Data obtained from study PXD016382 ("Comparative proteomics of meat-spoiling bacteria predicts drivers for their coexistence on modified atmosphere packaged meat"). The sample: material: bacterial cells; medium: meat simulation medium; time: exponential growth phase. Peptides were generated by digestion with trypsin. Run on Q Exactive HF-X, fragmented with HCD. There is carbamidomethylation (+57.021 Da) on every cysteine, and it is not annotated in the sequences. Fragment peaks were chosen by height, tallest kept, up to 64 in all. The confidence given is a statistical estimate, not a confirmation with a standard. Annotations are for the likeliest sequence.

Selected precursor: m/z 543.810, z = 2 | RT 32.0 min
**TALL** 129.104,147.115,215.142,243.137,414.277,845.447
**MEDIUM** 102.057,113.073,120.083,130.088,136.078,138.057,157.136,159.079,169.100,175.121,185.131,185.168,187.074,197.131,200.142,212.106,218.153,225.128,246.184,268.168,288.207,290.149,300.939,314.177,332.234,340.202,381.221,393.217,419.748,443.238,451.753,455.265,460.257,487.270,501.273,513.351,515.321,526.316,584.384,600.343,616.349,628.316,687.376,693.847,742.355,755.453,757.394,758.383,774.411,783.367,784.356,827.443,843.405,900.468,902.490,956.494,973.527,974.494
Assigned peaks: 147.115 is y1 +K; 246.184 is y2 +V; 414.277 is y4 +PA; 513.351 is y5 +V; 584.384 is y6 +A; 755.453 is y8 +GN; 902.490 is y9 +M[Oxidation]; 451.753 is y9++; 973.527 is y10 +A; 487.270 is y10++; 185.131 is b2 +IA; 129.104 is y1-H2O; 130.088 is y1-NH3; 419.748 is y9-CH4SO++; 443.238 is y9-NH3++; 956.494 is y10-NH3; 455.265 is y10-CH4SO++; 268.168 is b3-CH4SO; 157.136 is a2
Proposed sequence: IAM[Oxidation]GNAVPAVK - 99%
Modified residues: oxidation on M3; Elemental formula: C47H83N13O14S; Calculated mass: 1085.5903 Da; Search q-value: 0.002; Source protein: Sugar-phosphatase (CKN69_08845, A0A7Z8CZP3); Protein positions: 235-245; Observed mass: 1085.605 Da